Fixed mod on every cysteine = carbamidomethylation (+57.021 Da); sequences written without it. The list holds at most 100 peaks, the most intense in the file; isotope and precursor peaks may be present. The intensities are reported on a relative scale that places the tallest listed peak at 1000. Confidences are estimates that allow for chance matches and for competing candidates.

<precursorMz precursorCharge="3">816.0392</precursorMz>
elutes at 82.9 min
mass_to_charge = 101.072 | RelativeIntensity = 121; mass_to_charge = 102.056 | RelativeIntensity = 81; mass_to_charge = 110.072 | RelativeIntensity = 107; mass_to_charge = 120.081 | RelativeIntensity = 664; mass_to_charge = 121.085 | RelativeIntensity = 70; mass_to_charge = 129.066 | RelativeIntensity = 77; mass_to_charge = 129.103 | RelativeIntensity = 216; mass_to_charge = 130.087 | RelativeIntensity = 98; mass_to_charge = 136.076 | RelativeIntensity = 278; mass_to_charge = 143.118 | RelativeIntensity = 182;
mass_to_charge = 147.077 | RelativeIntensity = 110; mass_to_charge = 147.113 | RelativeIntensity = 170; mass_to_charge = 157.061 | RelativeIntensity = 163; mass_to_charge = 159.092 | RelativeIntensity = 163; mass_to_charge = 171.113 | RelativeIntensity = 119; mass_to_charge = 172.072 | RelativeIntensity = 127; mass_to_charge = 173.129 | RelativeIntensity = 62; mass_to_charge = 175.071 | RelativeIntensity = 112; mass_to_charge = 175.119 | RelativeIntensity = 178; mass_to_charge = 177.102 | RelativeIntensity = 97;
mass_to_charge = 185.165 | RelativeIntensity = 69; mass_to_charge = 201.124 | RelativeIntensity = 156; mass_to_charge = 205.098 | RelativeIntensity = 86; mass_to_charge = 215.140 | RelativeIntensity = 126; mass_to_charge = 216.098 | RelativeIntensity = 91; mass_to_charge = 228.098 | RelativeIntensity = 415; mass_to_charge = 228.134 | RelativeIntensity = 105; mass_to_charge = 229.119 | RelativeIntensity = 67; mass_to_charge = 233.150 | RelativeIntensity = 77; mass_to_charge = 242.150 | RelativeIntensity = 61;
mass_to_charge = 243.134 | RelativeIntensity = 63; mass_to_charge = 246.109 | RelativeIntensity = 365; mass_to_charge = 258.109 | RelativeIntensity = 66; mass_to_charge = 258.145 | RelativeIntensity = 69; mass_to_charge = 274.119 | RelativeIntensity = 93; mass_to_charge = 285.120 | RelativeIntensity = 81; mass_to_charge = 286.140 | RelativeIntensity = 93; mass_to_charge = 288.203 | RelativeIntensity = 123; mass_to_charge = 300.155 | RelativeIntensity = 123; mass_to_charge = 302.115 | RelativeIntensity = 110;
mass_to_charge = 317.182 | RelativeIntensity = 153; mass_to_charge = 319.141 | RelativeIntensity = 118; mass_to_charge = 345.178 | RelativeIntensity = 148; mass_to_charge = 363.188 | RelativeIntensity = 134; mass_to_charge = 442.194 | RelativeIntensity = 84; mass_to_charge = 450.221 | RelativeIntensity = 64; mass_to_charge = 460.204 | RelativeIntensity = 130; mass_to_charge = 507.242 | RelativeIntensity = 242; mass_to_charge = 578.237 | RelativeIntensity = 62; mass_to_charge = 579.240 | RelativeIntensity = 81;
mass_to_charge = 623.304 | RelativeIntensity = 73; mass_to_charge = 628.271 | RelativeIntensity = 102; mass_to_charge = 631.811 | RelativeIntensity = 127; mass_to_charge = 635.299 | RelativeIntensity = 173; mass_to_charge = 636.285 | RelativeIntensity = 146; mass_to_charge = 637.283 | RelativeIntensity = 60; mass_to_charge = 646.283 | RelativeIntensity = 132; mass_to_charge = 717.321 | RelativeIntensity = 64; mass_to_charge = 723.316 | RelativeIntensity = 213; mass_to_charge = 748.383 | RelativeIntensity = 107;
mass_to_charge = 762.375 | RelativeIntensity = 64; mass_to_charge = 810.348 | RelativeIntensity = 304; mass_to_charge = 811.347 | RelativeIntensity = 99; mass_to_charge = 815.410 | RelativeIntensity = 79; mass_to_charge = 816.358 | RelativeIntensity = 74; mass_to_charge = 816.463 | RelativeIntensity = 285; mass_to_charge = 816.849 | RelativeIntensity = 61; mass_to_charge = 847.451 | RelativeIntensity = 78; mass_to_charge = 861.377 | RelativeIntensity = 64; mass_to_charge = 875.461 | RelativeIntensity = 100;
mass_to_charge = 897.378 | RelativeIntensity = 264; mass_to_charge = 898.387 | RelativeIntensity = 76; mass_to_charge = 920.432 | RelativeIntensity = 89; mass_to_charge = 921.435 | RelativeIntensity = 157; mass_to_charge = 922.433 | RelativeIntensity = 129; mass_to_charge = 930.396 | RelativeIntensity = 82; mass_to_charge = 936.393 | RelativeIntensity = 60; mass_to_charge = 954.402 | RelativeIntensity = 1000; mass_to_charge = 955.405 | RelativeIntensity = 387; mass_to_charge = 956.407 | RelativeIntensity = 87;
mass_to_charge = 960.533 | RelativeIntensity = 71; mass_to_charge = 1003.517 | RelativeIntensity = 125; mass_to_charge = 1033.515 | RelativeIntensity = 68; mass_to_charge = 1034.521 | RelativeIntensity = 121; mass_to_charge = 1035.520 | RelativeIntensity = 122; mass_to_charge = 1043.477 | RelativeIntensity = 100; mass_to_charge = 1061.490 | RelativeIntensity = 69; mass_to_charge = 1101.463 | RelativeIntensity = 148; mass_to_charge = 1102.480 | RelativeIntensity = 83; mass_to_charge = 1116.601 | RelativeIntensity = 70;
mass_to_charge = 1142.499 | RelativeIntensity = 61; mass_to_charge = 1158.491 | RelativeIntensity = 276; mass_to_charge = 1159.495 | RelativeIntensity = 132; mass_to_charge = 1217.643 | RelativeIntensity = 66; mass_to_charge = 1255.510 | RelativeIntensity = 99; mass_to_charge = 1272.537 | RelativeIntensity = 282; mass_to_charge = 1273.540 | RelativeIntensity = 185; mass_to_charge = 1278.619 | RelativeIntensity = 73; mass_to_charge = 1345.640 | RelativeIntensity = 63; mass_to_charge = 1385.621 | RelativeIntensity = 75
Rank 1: SSAVDWSQSLINGFGSSSEGSSEK
Reliability: 99%
Mods: none
Elemental formula: C102H156N28O42
Calculated mass: 2445.0932 Da
Mass error: +1.1 ppm
Share of listed intensity explained: 70%
Bonds covered: 19 of 23
From protein: DmX-like protein 1 (DMXL1, Q9Y485)
Measured neutral mass: 2445.096 Da
Order taken from the database: S7-Q8, S9-L10, S22-E23
Fragment assignments: 101.072 is immonium Q, 102.056 is immonium E, 120.081 is immonium F, 121.085 is immonium F M+1, 129.103 is y1-H2O, 130.087 is y1-NH3, 143.118 is int AV-CO, 147.077 is a2, 147.113 is y1, 157.061 is b2-H2O, 159.092 is immonium W, 171.113 is int AV, 172.072 is int NG, 173.129 is int SL-CO, 175.071 is b2, 177.102 is int GF-CO, 201.124 is int SL, 205.098 is int GF, 216.098 is int SQ, 228.098 is b3-H2O, 228.134 is int IN, 246.109 is b3, 258.145 is y2-H2O, 274.119 is int WS, 286.140 is int AVD, 302.115 is int DW, 317.182 is a4, 319.141 is int NGF, 345.178 is b4, 363.188 is y3, 442.194 is b5-H2O, 450.221 is y4, 460.204 is b5, 507.242 is y5, 628.271 is b6-H2O, 636.285 is y6, 637.283 is y6 M+1, 646.283 is b6, 723.316 is y7, 810.348 is y8, 811.347 is y8 M+1, 861.377 is b8, 897.378 is y9, 898.387 is y9 M+1, 930.396 is b9-H2O, 936.393 is y10-H2O, 954.402 is y10, 955.405 is y10 M+1, 956.407 is y10 M+2, 1043.477 is b10-H2O, 1061.490 is b10, 1101.463 is y11, 1158.491 is y12, 1159.495 is y12 M+1, 1255.510 is y13-NH3, 1272.537 is y13, 1273.540 is y13 M+1, 1345.640 is b13, 1385.621 is y14
Probably mixed in: EQLVQAVHDNQILIVIGETGSGK/3 at m/z 816.77, with 258.109 is b2, 635.299 is y7, 748.383 is y8, 847.451 is y9, 960.533 is y10

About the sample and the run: Taxon: Homo sapiens. Experimental condition: material: kidney tissue; method: LC-MS/MS, Q Exactive HF. Digested with trypsin. Note that fragmentation was by HCD.